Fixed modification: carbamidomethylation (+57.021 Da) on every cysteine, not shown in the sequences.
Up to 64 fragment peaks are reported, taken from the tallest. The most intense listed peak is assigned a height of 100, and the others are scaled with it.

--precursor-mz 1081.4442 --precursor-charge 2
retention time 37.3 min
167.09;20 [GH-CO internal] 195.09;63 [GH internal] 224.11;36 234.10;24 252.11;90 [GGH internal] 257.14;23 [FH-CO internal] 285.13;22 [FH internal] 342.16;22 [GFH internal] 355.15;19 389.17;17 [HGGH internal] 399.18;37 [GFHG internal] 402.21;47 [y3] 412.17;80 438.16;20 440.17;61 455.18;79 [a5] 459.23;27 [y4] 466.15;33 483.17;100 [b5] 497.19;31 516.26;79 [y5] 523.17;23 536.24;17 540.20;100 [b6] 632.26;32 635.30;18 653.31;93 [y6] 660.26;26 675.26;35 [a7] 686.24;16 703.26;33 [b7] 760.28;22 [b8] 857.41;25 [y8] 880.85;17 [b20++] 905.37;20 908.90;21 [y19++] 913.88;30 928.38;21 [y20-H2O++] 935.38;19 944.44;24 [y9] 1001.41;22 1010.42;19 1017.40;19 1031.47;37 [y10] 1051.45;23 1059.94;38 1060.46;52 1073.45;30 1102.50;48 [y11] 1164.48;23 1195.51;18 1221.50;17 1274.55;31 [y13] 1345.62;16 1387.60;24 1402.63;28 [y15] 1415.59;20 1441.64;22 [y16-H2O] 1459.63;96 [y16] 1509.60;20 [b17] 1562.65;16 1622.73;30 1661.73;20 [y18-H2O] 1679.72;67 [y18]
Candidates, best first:
#1 [+43.0058]-GMGGHGYGGAGDASSGFHGGHFV 0.99
Mods: carbamylation on the N-terminus; Chemical formula: C92H124N30O30S; Mass error: -3.8 ppm; Source protein: Heterogeneous nuclear ribonucleoprotein H3 (HNRNPH3, P31942); Protein's organism: Homo sapiens; Observed mass: 2160.874 Da; Order not fixed by the main ion series: G1-G4, G9-A10, G11-D12, G16-F17, H21-V23

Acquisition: Sample organism: Homo sapiens. The sample: clinical group: histologically normal; time: adult; material: monocytes; extract: basic reversed-phase peptide fractionation; method: basic reversed-phase fractionation, LTQ Orbitrap Elite; fraction: 07. MS/MS fragmentation: HCD.